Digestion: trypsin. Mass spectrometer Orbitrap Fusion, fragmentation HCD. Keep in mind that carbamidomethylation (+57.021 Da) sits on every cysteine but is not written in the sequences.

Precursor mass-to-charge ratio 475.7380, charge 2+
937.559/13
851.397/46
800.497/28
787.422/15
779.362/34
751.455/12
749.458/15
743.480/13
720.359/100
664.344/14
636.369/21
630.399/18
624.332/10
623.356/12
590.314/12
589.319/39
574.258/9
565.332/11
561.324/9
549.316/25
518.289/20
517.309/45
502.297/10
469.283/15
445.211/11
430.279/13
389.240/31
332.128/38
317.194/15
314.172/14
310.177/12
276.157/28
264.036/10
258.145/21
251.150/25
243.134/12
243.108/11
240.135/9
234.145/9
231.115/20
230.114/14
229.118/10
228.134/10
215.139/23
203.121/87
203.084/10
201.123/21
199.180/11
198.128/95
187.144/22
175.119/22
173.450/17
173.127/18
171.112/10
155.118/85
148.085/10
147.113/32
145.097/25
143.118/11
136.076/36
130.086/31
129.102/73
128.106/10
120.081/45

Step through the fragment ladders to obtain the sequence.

The precursor appears at m/z 475.7380 with charge 2+; its neutral mass is 949.461 Da.

The y series is read from the C-terminus and starts from water plus a proton (19.018):
y1 147.113: +128.095 = K
y2 276.157: +129.044 = E
y3 389.240: +113.083 = L/I
y4 518.289: +129.049 = E
y5 589.319: +71.030 = A
y6 720.359: +131.040 = M
y7 851.397: +131.038 = M
MH+ exceeds the last y ion by 99.07, corresponding to V

Assigned peptide VMMAELEK, theoretical mass 949.461 Da. Note that the steps do not separate L from I.

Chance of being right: 99%
Fragment matches:
720.359  y6
203.121  a2
129.102  y1-18
851.397  y7
589.319  y5
332.128  internal MAE
147.113  y1
389.240  y3
130.086  y1-17
276.157  y2
258.145  y2-18
518.289  y4
231.115  b2
314.172  internal AEL
445.211  internal MAEL